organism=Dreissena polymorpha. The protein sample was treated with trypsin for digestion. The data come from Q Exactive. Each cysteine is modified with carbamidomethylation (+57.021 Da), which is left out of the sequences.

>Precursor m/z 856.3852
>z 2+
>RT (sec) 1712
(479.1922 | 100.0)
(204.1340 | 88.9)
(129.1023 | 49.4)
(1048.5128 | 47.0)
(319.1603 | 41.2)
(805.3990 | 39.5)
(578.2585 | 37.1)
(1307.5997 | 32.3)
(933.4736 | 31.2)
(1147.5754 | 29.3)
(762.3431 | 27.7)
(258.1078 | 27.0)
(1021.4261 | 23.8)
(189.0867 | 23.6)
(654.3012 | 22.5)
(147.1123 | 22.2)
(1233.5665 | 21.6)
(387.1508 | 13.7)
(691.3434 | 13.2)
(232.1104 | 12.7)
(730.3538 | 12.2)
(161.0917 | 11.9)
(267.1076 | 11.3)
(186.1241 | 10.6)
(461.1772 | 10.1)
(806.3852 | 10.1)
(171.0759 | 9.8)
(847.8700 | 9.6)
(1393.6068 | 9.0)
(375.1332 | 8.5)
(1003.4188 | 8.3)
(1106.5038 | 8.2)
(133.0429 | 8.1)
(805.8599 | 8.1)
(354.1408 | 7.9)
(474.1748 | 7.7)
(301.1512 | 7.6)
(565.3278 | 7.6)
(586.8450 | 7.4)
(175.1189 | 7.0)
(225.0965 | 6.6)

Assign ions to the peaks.
y1 +K at 147.11, y2 +G at 204.13, y3 +D at 319.16, y4 +C at 479.19, y5 +V at 578.26, y6 +L at 691.34, y8 +KN at 933.47, y9 +D at 1048.51, y10 +V at 1147.58, y11 +C at 1307.60, y11(2+) at 654.30, y13(2+) +SE at 762.34, y14(2+) +S at 805.86, b2 +TS at 189.09, b9 at 1021.43, b11 +LV at 1233.57, b12 +C at 1393.61, y1-H2O at 129.10, y2-H2O at 186.12, y3-H2O at 301.15, y4-H2O at 461.18, b2-H2O at 171.08, b3-H2O at 258.11, b4-H2O at 387.15, b9-H2O at 1003.42, a2 at 161.09, p-NH3(2+) at 847.87, internal CVD at 375.13, immonium C(cam) at 133.04

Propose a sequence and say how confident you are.
TSSECVDKNLVCDGK
Match probability: 0.99

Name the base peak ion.
m/z 479.1922 is y4: the last 4 residues (CDGK), charge 1+.

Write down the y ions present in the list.
y1, y2, y3, y4, y5, y6, y8, y9, y10, y11, y13 and y14.

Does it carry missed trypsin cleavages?
Missed sites: 1, after K8.

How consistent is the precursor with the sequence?
With a calculated m/z of 856.3849, the error comes to +0.3 ppm.